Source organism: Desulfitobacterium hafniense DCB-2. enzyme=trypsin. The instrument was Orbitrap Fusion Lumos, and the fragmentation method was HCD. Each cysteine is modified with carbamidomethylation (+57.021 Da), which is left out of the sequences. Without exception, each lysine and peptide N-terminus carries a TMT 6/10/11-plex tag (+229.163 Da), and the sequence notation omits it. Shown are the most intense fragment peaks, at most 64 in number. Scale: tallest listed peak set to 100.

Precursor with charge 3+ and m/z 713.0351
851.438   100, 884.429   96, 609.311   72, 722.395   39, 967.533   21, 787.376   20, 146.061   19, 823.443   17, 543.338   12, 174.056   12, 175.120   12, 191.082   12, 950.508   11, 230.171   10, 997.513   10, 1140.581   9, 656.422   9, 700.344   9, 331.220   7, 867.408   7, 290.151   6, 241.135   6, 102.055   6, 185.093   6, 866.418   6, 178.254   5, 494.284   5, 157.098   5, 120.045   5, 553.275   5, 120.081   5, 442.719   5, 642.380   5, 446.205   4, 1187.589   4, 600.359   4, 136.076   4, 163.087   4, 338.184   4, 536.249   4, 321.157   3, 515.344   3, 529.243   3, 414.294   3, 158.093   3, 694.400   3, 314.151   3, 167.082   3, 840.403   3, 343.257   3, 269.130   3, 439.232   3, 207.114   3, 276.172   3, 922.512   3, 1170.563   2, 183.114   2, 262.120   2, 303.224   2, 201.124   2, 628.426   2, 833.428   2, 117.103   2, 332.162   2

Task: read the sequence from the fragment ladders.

At charge 3+, a precursor m/z of 713.0351 gives a neutral mass of 2136.083 Da.

Reading the y ions from the C-terminus, with water plus a proton (19.018) as the start:
y1 175.120: +156.102 = R
y2 338.184: +163.064 = Y
y3 439.232: +101.048 = T
y4 553.275: +114.043 = N
y5 700.344: +147.069 = F
y6 787.376: +87.032 = S
y7 884.429: +97.053 = P
y8 997.513: +113.084 = L/I
y9 1187.589: +190.076 = W(+3.99)
Beyond the last y ion, up to the whole peptide (MH+): 949.50 = unidentified residues

We read the b series from the N-terminus, starting from a proton (1.007):
b1 331.220: +330.213 = T with the terminal +229.16
b2 494.284: +163.064 = Y
b3 609.311: +115.027 = D
b4 722.395: +113.084 = L/I
b5 851.438: +129.043 = E
b6 950.508: +99.070 = V
b7 1140.581: +190.073 = W(+3.99)

The match is TYDLEVW[+3.9949]LPSFNTYR (calculated mass 2136.073 Da). The ladders do not distinguish L from I.

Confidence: 90%
Interpreted peaks:
| m/z | ion |
|---|---|
| 102.055 | immonium E |
| 120.081 | immonium F |
| 136.076 | immonium Y |
| 157.098 | PS-28 internal |
| 158.093 | y1-17 |
| 167.082 | PS-18 internal |
| 175.120 | y1 |
| 185.093 | PS internal |
| 230.171 | intact tag |
| 262.120 | FN internal |
| 290.151 | VW[+3.9949] internal |
| 303.224 | a1 |
| 314.151 | PSF-18 internal |
| 321.157 | y2-17 |
| 331.220 | b1 |
| 332.162 | PSF internal |
| 338.184 | y2 |
| 439.232 | y3 |
| 442.719 | y7(2+) |
| 446.205 | PSFN internal |
| 494.284 | b2 |
| 536.249 | y4-17 |
| 553.275 | y4 |
| 609.311 | b3 |
| 694.400 | a4 |
| 700.344 | y5 |
| 722.395 | b4 |
| 787.376 | y6 |
| 823.443 | a5 |
| 833.428 | b5-18 |
| 851.438 | b5 |
| 866.418 | y7-18 |
| 867.408 | y7-17 |
| 884.429 | y7 |
| 922.512 | a6 |
| 950.508 | b6 |
| 997.513 | y8 |
| 1140.581 | b7 |
| 1170.563 | y9-17 |
| 1187.589 | y9 |